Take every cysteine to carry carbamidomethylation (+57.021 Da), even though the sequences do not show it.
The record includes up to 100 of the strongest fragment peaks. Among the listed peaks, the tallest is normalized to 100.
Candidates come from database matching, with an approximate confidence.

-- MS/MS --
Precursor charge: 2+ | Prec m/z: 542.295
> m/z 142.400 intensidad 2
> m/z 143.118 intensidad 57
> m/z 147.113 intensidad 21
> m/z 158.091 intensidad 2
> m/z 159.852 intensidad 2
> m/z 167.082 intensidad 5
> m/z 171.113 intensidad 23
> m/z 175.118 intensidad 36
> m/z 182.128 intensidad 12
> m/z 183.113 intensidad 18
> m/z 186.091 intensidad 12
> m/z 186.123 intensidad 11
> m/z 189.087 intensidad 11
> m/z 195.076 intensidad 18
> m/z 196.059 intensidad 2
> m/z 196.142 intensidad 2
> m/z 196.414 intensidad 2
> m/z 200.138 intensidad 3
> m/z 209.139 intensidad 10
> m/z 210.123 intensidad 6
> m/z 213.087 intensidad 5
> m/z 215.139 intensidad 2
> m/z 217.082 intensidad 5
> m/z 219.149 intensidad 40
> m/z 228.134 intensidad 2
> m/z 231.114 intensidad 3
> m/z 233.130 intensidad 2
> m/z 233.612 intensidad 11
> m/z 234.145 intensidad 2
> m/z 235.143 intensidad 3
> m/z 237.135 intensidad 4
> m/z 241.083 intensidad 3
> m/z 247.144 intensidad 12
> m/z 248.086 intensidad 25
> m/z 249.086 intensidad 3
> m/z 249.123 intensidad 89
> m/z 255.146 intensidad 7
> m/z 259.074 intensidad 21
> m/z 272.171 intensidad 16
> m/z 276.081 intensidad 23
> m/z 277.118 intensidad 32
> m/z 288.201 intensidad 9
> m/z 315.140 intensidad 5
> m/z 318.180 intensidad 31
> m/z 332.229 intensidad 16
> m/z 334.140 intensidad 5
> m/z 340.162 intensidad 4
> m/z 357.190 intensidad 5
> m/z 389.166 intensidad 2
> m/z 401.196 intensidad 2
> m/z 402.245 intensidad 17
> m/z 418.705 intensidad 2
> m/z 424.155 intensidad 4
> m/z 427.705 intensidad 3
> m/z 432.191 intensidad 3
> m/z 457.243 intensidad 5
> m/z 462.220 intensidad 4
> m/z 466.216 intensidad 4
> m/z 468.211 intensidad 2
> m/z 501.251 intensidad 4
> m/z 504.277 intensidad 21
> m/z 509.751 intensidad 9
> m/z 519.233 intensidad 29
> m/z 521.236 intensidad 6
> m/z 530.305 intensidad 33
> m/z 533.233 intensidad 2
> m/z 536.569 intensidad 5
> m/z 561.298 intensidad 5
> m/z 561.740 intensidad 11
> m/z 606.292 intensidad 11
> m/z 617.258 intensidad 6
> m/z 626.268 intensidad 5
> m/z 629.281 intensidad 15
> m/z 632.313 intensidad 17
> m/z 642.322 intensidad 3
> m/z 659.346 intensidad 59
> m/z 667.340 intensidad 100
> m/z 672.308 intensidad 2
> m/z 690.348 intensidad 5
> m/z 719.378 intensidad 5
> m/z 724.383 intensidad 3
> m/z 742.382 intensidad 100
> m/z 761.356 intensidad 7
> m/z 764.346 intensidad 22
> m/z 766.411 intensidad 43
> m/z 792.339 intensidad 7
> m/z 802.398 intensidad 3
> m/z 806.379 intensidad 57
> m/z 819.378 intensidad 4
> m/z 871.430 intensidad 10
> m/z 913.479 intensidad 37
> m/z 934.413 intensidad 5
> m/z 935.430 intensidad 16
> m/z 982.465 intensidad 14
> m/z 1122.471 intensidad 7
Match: GIFVYGDGKK [0.99]
Molecular formula: C51H78N12O14; Monoisotopic mass: 1082.5760 Da; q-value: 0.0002; Precursor neutral mass: 1082.575 Da
Peak labels: y1 147.113 | y3 332.229 | y5 504.277 | y6 667.340 | y7 766.411 | y8 913.479 | y8(2+) 457.243 | b2 171.113 | b3 318.180 | a2 143.118

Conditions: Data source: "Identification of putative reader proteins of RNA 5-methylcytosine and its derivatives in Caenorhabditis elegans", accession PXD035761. The analysed material came from Caenorhabditis elegans. Recorded for this sample: material: whole worm lysate, RNA bait pulldown; time: gravid adult; medium: NGM plates with E. coli HB101. Enzyme used for proteolysis: trypsin. The spectra were recorded on Q Exactive. Peaks come from MaxQuant's processed lists, in which most multiply charged fragments are given as 1+.